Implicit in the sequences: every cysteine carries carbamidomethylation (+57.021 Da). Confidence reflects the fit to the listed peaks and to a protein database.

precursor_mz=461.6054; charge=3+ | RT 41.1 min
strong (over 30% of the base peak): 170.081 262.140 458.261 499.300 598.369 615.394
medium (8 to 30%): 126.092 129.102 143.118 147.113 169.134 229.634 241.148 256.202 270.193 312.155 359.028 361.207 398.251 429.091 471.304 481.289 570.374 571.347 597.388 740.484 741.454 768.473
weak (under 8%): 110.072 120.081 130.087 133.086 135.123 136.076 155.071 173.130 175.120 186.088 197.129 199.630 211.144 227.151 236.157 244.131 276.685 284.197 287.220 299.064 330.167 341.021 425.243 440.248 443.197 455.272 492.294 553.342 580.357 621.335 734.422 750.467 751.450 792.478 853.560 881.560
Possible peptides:
1) RLQTVK(+86.00)LPVDK | 0.99
Modifications: malonylation on K6 | Molecular formula: C61H107N17O19 | Theoretical neutral mass: 1381.7929 Da | Mass error: +1.1 ppm | Explained intensity: 55% | Observed mass: 1381.794 Da | Order not fixed by the main ion series: R1-L2
Fragment annotation: 147.113 y1+ +K, 262.140 y2+ +D, 361.207 y3+ +V, 458.261 y4+ +P, 229.634 y4++, 571.347 y5+ +L, 270.193 b2+ +RL, 398.251 b3+ +Q, 199.630 b3++, 499.300 b4+ +T, 598.369 b5+ +V, 129.102 y1-H2O+, 130.087 y1-NH3+, 244.131 y2-H2O+, 440.248 y4-H2O+, 481.289 b4-H2O+, 241.148 b4-H2O++, 580.357 b5-H2O+, 471.304 a4+, 570.374 a5+, 169.134 internal PV-CO, 197.129 internal PV, 211.144 internal LP, 312.155 internal PVD, 425.243 internal K(+86.00)LP

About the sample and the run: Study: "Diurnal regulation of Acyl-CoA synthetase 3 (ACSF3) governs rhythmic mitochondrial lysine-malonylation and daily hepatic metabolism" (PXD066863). Derived from Mus musculus. Recorded for this sample: material: liver; genotype: Acsf3 knockdown (sh-Acsf3); time: 21 hour; extract: anti-malonyl-lysine antibody enrichment; spike-in: heavy SILAC liver reference mix. The proteins were cleaved with trypsin. How were the spectra acquired? On Orbitrap Exploris 480, using HCD.